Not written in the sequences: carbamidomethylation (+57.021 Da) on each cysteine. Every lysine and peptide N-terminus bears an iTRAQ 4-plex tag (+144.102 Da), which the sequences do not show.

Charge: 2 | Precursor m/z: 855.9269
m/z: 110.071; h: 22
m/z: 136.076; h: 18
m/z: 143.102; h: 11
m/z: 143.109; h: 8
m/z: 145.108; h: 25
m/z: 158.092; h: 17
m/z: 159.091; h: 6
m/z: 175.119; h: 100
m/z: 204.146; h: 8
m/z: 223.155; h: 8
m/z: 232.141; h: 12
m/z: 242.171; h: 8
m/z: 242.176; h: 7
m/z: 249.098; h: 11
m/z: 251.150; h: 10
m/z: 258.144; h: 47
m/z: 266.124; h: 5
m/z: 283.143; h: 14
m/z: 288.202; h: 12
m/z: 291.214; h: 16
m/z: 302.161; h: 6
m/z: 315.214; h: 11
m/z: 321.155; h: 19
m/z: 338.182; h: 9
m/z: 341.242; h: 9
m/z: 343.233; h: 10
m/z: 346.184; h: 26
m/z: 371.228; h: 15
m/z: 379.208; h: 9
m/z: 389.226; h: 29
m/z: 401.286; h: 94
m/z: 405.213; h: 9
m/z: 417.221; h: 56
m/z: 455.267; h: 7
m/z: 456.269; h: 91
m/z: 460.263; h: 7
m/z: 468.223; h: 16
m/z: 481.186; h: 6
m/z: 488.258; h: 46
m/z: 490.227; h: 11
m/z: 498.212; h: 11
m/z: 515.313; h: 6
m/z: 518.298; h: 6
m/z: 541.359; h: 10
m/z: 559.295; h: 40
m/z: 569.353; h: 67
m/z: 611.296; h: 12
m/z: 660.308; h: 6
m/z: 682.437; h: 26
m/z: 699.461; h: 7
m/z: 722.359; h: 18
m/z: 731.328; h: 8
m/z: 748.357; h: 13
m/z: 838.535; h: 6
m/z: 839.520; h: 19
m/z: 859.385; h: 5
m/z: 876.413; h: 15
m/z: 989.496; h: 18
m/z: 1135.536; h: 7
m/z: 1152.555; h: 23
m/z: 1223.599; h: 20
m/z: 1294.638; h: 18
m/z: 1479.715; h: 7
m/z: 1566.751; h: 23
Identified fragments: 110.071 = immonium H; 136.076 = immonium Y; 145.108 = intact tag; 158.092 = y1-NH3; 175.119 = y1; 204.146 = a1; 223.155 = int(HL-CO); 232.141 = b1; 251.150 = int(HL); 266.124 = int(QH); 321.155 = y2-NH3; 338.182 = y2; 346.184 = b2; 379.208 = int(LQH); 389.226 = a3; 405.213 = int(YLQ); 417.221 = b3; 460.263 = a4; 481.186 = y3-NH3; 488.258 = b4; 498.212 = y3; 559.295 = b5; 611.296 = y4; 722.359 = b6; 731.328 = y5-NH3; 748.357 = y5; 859.385 = y6-NH3; 876.413 = y6; 989.496 = y7; 1135.536 = y8-NH3; 1152.555 = y8; 1223.599 = y9; 1294.638 = y10; 1479.715 = y12
Leading candidate: SNAAAYLQHLCYR, high
PTMs: only the fixed ones
Molecular formula: C72[13C]3H115N22[15N]O21S
Cleavages seen: 12 of 12
Order not fixed by the main ion series: none

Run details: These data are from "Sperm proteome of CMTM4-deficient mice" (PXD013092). Source organism: Mus musculus. The sample: material: sperm; itraq mix: Cmtm4 knockout and wild type. Protease for the digest: trypsin. Spectrometer: Q Exactive.